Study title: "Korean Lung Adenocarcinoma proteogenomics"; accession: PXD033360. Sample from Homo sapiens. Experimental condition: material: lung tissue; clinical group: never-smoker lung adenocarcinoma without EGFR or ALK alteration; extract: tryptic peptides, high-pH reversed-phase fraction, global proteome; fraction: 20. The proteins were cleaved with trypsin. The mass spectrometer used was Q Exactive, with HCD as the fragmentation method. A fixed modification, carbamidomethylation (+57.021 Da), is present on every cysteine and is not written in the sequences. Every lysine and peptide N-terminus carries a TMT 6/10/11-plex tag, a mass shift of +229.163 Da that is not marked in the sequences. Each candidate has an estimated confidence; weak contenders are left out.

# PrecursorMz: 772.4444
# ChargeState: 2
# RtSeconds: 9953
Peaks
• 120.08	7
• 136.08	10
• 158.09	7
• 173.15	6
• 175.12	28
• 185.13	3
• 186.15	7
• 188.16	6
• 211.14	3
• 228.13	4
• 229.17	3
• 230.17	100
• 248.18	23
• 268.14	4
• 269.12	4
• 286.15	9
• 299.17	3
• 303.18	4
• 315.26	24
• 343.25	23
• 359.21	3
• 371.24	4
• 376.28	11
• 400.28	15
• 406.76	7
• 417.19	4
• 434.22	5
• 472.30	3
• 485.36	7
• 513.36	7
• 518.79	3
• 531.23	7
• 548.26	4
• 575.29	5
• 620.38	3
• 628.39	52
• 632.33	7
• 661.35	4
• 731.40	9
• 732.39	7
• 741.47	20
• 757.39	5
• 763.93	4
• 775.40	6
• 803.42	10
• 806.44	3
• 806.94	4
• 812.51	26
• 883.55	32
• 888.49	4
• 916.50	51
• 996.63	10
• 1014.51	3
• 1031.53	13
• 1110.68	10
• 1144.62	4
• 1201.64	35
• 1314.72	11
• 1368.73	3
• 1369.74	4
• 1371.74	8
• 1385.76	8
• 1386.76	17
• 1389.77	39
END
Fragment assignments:
175.12 y1
303.18 y2
434.22 y3
548.26 y4
661.35 y5
732.39 y6
803.42 y7
916.50 y8
1031.53 y9
1144.62 y10
1201.64 y11
343.25 b1
400.28 b2
513.36 b3
628.39 b4
741.47 b5
812.51 b6
883.55 b7
996.63 b8
1110.68 b9
158.09 y1-NH3
286.15 y2-NH3
417.19 y3-NH3
531.23 y4-NH3
1014.51 y9-NH3
315.26 a1
485.36 a3
763.93 parent-NH3(2+)
185.13 int(LA)
228.13 int(LN)
299.17 int(ALN)
230.17 whole tag
Peptide call: IGLDLAALNMQR (almost certain)
Monoisotopic mass: 1542.8755 Da
Mass error: -0.8 ppm
Share of listed intensity explained: 69%
From protein: Eosinophil peroxidase (EPX, P11678)
Position in protein: 551-562
Organism: Homo sapiens